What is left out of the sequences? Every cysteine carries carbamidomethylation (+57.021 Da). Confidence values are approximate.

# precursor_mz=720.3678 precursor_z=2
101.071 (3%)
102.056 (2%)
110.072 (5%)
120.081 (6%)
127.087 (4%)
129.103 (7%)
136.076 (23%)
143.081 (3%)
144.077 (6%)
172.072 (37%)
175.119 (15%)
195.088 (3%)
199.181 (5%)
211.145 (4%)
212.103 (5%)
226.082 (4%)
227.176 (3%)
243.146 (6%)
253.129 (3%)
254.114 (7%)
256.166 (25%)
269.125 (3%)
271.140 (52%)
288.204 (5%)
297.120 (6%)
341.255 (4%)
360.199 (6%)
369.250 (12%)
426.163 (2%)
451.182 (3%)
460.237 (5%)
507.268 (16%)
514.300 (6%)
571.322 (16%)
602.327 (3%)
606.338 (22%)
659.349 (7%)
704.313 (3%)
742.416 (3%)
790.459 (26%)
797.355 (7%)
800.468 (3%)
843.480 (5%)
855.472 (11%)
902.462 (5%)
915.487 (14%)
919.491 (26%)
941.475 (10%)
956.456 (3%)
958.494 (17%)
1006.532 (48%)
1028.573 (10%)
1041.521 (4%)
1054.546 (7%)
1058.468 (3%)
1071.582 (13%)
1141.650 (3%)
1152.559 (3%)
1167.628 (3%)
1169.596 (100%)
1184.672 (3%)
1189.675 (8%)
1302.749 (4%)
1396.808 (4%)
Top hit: NGVYSEAIVFANR, 99%
Elemental formula: C64H98N18O20 | Calculated mass: 1438.7205 Da | Precursor error: +0.4 ppm | Cleavages seen: 8 of 12 | Taxon: Enterobacter cloacae | Measured neutral mass: 1438.721 Da | Order taken from the database: N1-G2, S5-E6, A7-I8, A11-N12
Assignments:
101.071 (3%) ?
102.056 (2%) imm E
110.072 (5%) ?
120.081 (6%) imm F
127.087 (4%) ?
129.103 (7%) ?
136.076 (23%) imm Y
143.081 (3%) ?
144.077 (6%) a2
172.072 (37%) b2
175.119 (15%) y1
195.088 (3%) ?
199.181 (5%) ?
211.145 (4%) ?
212.103 (5%) ?
226.082 (4%) ?
227.176 (3%) ?
243.146 (6%) a3
253.129 (3%) b3-H2O
254.114 (7%) b3-NH3
256.166 (25%) ?
269.125 (3%) ?
271.140 (52%) b3
288.204 (5%) ?
297.120 (6%) ?
341.255 (4%) ?
360.199 (6%) y3
369.250 (12%) ?
426.163 (2%) ?
451.182 (3%) int. YSEA
460.237 (5%) ?
507.268 (16%) y4
514.300 (6%) ?
571.322 (16%) ?
602.327 (3%) ?
606.338 (22%) y5
659.349 (7%) ?
704.313 (3%) ?
742.416 (3%) ?
790.459 (26%) y7
797.355 (7%) ?
800.468 (3%) ?
843.480 (5%) ?
855.472 (11%) ?
902.462 (5%) ?
915.487 (14%) ?
919.491 (26%) ?
941.475 (10%) ?
956.456 (3%) ?
958.494 (17%) ?
1006.532 (48%) y9
1028.573 (10%) ?
1041.521 (4%) ?
1054.546 (7%) ?
1058.468 (3%) ?
1071.582 (13%) ?
1141.650 (3%) ?
1152.559 (3%) y10-NH3
1167.628 (3%) ?
1169.596 (100%) y10
1184.672 (3%) ?
1189.675 (8%) ?
1302.749 (4%) ?
1396.808 (4%) ?

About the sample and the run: The sample was prepared from Enterobacter cloacae. Experimental condition: strain: ATCC 23355; material: cell lysate; extract: streptavidin enrichment of click-labelled proteins. The peptides come from proteins digested with trypsin. Mass spectrometer used: Q Exactive Plus. Fragments with a clear isotope pattern were recalculated as singly charged ions.